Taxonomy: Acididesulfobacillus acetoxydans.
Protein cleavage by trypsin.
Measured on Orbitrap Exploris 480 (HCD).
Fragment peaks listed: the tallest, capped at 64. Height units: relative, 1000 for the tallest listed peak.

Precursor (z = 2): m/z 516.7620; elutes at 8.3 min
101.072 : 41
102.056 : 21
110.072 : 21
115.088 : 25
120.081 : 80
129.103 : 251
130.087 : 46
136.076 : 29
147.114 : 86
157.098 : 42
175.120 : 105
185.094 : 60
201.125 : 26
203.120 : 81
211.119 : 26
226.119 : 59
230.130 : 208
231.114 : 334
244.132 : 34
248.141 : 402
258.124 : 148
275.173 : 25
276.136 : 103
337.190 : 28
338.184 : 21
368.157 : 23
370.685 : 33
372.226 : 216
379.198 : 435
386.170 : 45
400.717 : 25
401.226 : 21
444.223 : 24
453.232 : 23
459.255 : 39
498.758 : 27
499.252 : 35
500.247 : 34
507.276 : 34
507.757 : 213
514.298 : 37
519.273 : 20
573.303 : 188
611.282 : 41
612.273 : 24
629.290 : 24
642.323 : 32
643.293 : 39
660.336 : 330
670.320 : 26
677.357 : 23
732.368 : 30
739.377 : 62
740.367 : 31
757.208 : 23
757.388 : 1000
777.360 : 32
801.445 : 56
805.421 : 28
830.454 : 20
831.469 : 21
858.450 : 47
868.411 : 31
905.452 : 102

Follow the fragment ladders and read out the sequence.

Neutral precursor mass: 1031.509 Da, from m/z 516.7620 at charge 2+.

y series read C-terminus first; origin at water plus a proton (19.018):
y1 147.114: +128.096 = K
y2 275.173: +128.059 = Q
y3 372.226: +97.053 = P
y4 459.255: +87.029 = S
y? 573.303: +114.048 = possibly N, or G + G
y? 660.336: +87.033 = S
y? 757.388: +97.052 = P
MH+ minus the last y ion: 275.13 = a gap consistent with F + Q, or K + M(+15.99)

Sequence with mass gaps: <275.13>PS<114.048>SPQK.

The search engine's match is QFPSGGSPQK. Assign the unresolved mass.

QF weighs 275.127, for the gap of 275.13.
GG weighs 114.043, for the gap of 114.048.
Peptide mass: 1031.504 Da (calculated).

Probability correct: 99%
Ion assignments:
mz,ion
101.07,a1+
120.08,Imm-F
129.10,y1-H2O+
130.09,y1-NH3+
147.11,y1+
157.10,int. PS-CO
185.09,int. PS
226.12,int. PQ
248.14,a2+
258.12,b2-H2O+
275.17,y2+
276.14,b2+
370.69,y8-NH3++
372.23,y3+
379.20,y8++
386.17,int. PSGGS
444.22,y9-NH3++
459.26,y4+
499.25,y5-NH3+
507.76,parent-H2O++
573.30,y6+
642.32,y7-H2O+
643.29,b7-H2O+
660.34,y7+
739.38,y8-H2O+
740.37,y8-NH3+
757.39,y8+
Apparently also in the isolation window: ARQYPLER, 2+, precursor 516.79. Ions: y1+ 175.12, y4+ 514.30, b4+ 519.27, y6+ 805.42, b7+ 858.45